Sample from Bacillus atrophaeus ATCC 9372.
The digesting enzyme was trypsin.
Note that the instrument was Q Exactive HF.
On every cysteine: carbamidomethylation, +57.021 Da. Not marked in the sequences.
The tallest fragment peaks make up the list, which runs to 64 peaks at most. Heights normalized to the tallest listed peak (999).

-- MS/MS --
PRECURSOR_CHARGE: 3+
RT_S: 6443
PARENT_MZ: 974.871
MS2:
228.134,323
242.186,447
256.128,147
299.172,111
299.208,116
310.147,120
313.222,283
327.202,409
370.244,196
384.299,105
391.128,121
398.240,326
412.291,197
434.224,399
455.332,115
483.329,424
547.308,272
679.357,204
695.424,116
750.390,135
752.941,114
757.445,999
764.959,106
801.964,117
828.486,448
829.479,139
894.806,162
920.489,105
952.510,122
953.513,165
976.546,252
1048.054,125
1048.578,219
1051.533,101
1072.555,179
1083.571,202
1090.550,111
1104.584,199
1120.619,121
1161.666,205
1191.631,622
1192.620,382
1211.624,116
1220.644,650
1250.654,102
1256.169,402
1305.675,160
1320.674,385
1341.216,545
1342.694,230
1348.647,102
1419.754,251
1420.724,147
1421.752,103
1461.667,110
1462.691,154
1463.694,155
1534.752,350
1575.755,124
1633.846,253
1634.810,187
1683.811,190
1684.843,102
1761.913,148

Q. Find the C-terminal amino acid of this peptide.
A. Lysine [K].

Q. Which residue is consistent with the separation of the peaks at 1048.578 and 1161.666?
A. Gap 113.088: leucine or isoleucine (L/I), residue mass 113.084.

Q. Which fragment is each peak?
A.
y4+ 434.224
y5+ 547.308
y7+ 757.445
y8+ 828.486
y10+ 1104.584
y11+ 1191.631
y12+ 1320.674
y13+ 1419.754
y14+ 1534.752
y15+ 1633.846
y16+ 1761.913
y22++ 1220.644
y23++ 1256.169
y24++ 1305.675
y25++ 1341.216
b2+ 242.186
b3+ 313.222
b4+ 412.291
b5+ 483.329
b10+ 1048.578
b11+ 1161.666
b15++ 801.964
b19++ 1048.054
b20++ 1083.571
y22-H2O++ 1211.624
a4+ 384.299
a5+ 455.332
int(APS) 256.128
int(KAV) 299.208
int(KAVA) 370.244
int(PSIHMI) 679.357

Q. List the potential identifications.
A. LKAVAPSIHMIKVDVESEFAPIIGTEK
Match confidence: 99%